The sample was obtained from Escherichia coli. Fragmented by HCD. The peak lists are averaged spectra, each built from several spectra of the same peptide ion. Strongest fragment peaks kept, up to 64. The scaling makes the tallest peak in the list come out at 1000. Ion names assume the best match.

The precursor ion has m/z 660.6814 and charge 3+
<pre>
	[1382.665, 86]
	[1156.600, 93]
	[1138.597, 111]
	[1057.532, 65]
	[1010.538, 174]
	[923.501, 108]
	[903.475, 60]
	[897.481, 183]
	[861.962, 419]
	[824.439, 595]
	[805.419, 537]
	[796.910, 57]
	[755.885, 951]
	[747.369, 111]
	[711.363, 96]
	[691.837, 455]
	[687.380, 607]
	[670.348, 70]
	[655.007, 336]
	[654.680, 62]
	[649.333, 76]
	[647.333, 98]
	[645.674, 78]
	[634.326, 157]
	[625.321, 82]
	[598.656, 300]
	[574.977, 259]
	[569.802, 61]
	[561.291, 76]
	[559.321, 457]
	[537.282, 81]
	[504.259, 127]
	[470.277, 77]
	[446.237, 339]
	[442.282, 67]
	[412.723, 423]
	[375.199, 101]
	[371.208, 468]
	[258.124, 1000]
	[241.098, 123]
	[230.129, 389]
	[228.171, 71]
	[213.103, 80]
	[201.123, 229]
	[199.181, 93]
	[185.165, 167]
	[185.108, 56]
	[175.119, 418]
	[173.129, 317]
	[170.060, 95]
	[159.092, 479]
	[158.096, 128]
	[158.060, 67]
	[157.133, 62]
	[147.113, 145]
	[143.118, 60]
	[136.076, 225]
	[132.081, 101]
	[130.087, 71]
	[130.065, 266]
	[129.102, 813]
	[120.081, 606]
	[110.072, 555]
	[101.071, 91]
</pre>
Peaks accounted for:
ion	m/z
Imm-Q	101.071
Imm-H	110.072
Imm-W	159.092
y1	175.119
int VK	228.171
a2	230.129
b2	258.124
b3	371.208
y3	375.199
y7 2+	412.723
a4	442.282
y4	446.237
b4	470.277
y14 3+	537.282
y5	559.321
y10-NH3 2+	561.291
y10 2+	569.802
y15 3+	574.977
y16 3+	598.656
y11-H2O 2+	625.321
y11 2+	634.326
b11 2+	647.333
prec-H2O 3+	654.680
prec-NH3 3+	655.007
y6-NH3	670.348
y6	687.380
y12 2+	691.837
b12 2+	711.363
y13-NH3 2+	747.369
y13 2+	755.885
y14-NH3 2+	796.910
y14 2+	805.419
y7	824.439
y15 2+	861.962
y16 2+	897.481
y8	923.501
y9	1010.538
b9	1057.532
y10	1138.597
b10	1156.600
y12	1382.665
Potential peptides:
1. WALVKDEQSVHQIAAER	very high
Modifications: none; Calculated monoisotopic mass: 1979.0225 Da; Matched intensity: 73%; Bonds covered: 15 of 16; Stretches of unproven order: A15-E16